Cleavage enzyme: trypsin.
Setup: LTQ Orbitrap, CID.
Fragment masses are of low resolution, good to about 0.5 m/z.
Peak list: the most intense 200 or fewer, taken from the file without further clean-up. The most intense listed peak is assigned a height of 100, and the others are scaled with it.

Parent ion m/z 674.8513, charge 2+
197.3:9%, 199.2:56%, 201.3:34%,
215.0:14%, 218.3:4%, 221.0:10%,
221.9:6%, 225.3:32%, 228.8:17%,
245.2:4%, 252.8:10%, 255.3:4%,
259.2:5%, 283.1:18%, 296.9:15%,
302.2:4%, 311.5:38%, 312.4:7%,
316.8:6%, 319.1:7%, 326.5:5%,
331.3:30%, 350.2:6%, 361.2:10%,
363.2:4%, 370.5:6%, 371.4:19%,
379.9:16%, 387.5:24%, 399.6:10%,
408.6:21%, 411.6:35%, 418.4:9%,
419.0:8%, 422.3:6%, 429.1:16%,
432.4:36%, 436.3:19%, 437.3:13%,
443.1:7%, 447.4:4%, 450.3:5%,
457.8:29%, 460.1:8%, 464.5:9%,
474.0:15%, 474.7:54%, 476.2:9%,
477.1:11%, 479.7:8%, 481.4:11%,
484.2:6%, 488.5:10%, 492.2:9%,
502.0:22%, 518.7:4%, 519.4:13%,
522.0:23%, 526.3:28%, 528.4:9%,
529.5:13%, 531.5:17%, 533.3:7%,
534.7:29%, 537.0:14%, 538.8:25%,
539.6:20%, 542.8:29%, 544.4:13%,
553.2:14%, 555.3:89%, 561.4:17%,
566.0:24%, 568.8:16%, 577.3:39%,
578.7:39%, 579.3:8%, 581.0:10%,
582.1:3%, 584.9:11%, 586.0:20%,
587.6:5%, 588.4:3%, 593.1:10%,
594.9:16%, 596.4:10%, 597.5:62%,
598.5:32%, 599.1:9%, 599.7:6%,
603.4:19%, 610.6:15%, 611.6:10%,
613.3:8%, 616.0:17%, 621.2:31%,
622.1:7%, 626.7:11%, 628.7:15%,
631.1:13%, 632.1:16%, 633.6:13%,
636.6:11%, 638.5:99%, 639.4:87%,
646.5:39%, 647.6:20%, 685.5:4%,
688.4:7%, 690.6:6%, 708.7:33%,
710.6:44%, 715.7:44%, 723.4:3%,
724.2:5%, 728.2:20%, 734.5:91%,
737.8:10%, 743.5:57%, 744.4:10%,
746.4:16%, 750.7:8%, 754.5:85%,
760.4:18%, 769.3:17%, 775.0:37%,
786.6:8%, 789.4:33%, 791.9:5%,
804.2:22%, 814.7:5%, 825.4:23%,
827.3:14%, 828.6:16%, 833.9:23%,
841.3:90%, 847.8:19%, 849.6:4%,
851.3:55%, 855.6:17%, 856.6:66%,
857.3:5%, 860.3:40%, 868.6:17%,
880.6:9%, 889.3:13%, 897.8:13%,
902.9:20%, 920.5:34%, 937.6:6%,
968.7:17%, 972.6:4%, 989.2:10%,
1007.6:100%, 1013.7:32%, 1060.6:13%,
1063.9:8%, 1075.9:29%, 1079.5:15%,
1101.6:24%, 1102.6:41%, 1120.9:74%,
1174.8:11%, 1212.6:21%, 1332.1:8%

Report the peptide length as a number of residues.
Peptide length = 11 residues.

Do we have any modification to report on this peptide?
No modifications to list.

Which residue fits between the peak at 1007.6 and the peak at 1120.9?
The residue matching the gap of 113.3 is leucine or isoleucine (L/I), residue mass 113.1.

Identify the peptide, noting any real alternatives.
* DLLSWMESIVR (prob. 0.99)

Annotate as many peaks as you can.
y8 = 1007.6; y6 = 734.5; y9 = 1120.9; b5-H2O = 597.5; y7 = 920.5; a2 = 201.3; b5-H2O M+1 = 598.5; y3 = 387.5; y5 = 603.4; b6 = 746.4; b10 = 1174.8; y3-NH3 = 370.5

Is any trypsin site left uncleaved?
No site was missed.

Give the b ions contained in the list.
b6 and b10.

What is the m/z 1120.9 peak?
You are looking at y9 at m/z 1120.9, which corresponds to the last 9 residues (LSWMESIVR), charge 1+.